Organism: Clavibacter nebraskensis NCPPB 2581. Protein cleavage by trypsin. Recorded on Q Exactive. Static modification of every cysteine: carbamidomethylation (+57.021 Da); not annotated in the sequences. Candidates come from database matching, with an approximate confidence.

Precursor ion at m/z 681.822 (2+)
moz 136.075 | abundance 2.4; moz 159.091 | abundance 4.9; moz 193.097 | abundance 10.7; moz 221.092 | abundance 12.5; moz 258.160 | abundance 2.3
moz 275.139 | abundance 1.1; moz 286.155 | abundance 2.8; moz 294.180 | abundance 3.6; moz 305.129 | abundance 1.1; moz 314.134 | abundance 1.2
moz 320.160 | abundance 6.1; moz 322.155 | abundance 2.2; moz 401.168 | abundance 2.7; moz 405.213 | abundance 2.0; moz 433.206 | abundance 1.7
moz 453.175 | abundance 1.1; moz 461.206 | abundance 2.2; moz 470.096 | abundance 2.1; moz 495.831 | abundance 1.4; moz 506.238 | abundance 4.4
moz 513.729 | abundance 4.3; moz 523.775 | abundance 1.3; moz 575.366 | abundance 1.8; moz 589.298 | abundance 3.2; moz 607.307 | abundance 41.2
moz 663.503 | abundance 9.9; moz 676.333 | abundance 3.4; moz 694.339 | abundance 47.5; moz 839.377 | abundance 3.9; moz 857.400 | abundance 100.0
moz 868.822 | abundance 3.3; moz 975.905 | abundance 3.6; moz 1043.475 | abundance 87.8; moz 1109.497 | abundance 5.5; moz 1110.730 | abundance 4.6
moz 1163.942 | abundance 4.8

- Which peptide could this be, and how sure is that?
  GYVWYSPSEFK
P(correct): 99%
Other contenders: n/a

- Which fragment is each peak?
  {"136.075": "Y immonium", "159.091": "W immonium", "193.097": "a2", "221.092": "b2", "258.160": "int VW-CO", "286.155": "int VW", "294.180": "y2", "314.134": "int PSE", "320.160": "b3", "401.168": "int SPSE", "405.213": "y3-H2O", "506.238": "b4", "513.729": "y8-NH3(2+)", "589.298": "y5-H2O", "607.307": "y5", "676.333": "y6-H2O", "694.339": "y6", "857.400": "y7", "1043.475": "y8"}

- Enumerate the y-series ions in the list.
  y2, y5, y6, y7 and y8.

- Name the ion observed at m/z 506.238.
  The ion observed at m/z 506.238 is b4. It represents the first 4 residues (GYVW), charge 1+.